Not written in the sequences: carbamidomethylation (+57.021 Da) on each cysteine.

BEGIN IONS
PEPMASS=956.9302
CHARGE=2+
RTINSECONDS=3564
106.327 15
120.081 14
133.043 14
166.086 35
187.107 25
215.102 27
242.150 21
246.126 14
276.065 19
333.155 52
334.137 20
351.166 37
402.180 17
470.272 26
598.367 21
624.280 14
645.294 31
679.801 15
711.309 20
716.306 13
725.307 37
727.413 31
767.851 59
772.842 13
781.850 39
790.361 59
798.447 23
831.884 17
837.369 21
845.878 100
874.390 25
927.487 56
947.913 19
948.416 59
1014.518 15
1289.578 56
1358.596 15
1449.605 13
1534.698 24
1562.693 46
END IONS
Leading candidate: DVVRKEAESCDCLQGF
Reliability: confident
Chemical formula: C78H125N23O29S2 | Calculated monoisotopic mass: 1911.8455 Da | Explained intensity: 80% | Neutral mass: 1911.846 Da | Order not shown by the fragments: D1-V2, V3-R4, C10-D11
What each peak is: 120.081 [immonium F]; 133.043 [immonium C(cam)]; 166.086 [y1]; 187.107 [a2]; 215.102 [b2]; 242.150 [internal LQ]; 276.065 [internal CD]; 333.155 [y3-H2O]; 334.137 [y3-NH3]; 351.166 [y3]; 402.180 [internal CLQ]; 470.272 [b4]; 598.367 [b5]; 624.280 [y5]; 645.294 [b11++]; 716.306 [b12-H2O++]; 725.307 [b12++]; 727.413 [b6]; 772.842 [b13-H2O++]; 781.850 [b13++]; 798.447 [b7]; 837.369 [b14-NH3++]; 845.878 [b14++]; 874.390 [b15++]; 927.487 [b8]; 948.416 [prec-NH3++]; 1014.518 [b9]; 1289.578 [b11]; 1449.605 [b12]; 1534.698 [a13]; 1562.693 [b13]

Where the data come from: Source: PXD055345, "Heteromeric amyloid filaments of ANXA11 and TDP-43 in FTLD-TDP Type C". The origin of the sample is Homo sapiens. Sample details: material: prefrontal cortex, sarkosyl-insoluble filament extract; clinical group: FTLD-TDP type C; extract: sarkosyl-insoluble, chymotrypsin digest; fraction: 1. The protease used was chymotrypsin. The peptide ions were fragmented by HCD; the mass spectrometer was Q Exactive Plus.